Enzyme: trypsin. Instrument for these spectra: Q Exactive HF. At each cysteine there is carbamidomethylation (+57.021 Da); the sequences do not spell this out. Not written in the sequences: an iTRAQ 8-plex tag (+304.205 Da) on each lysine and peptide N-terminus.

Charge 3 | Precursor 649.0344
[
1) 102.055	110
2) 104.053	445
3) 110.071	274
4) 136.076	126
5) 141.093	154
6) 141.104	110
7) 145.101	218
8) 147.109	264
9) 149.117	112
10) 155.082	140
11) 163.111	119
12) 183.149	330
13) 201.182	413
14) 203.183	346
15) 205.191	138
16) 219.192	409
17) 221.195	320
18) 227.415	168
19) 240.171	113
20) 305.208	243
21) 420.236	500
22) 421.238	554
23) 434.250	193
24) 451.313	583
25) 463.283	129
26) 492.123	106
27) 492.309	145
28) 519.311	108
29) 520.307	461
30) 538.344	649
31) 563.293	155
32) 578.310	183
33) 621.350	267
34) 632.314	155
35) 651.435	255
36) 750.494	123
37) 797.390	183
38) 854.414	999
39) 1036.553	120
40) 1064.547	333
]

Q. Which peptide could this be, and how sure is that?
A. EESFGPIMVISK
Conf.: 99%

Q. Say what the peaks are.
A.
ion	m/z
immonium E	102.055
immonium M	104.053
intact tag	305.208
b1+	434.250
y1+	451.313
y2+	538.344
b2+	563.293
b3-H2O+	632.314
y4+	750.494
b4+	797.390
b5+	854.414
a7+	1036.553
b7+	1064.547

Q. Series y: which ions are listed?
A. y1, y2 and y4.